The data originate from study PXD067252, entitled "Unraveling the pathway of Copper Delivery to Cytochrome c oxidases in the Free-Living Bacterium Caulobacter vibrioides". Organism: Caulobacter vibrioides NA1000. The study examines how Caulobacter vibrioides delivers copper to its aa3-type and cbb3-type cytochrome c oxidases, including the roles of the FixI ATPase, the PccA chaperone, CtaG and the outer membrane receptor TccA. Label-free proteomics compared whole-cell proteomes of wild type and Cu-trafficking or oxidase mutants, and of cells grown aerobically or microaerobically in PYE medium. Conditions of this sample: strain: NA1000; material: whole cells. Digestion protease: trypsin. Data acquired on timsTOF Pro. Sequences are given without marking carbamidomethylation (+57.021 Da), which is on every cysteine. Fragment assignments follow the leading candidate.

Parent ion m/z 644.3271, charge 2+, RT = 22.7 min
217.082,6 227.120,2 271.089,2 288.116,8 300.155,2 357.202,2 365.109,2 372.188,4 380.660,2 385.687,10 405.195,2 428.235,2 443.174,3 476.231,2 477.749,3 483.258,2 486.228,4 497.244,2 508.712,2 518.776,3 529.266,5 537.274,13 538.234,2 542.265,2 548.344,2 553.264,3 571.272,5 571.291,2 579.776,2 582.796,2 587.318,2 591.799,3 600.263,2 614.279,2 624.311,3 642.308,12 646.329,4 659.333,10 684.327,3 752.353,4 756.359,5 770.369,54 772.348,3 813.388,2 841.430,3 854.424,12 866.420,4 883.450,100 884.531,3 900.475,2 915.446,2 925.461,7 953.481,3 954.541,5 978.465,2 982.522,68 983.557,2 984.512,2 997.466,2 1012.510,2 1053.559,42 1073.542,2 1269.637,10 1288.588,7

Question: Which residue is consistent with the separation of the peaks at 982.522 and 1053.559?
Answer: The gap equals 71.037 and corresponds to alanine (A), which has a residue mass of 71.037.

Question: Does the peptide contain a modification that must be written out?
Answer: Modifications to report: none.

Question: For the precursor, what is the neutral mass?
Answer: By the relation M = (m/z − 1.00728) × 2, M is 1286.640 Da.

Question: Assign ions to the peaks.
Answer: 217.08 -> y(2)-H2O; 288.12 -> y(3)-H2O; 300.16 -> int(VAE); 385.69 -> b(7)++; 405.20 -> y(4); 443.17 -> int(PETD); 483.26 -> b(9)-NH3++; 518.78 -> b(10)-NH3++; 553.26 -> b(5)-H2O; 571.27 -> b(5); 582.80 -> b(11)-H2O++; 591.80 -> b(11)++; 642.31 -> b(6); 646.33 -> y(6); 752.35 -> b(7)-H2O; 770.37 -> b(7); 866.42 -> b(8)-NH3; 883.45 -> b(8); 915.45 -> y(9)-H2O; 982.52 -> b(9); 1053.56 -> b(10)

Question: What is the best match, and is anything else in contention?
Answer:
1. KPETDAQLVAES (confidence 99%)

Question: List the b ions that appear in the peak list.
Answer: b5, b6, b7, b8, b9, b10 and b11.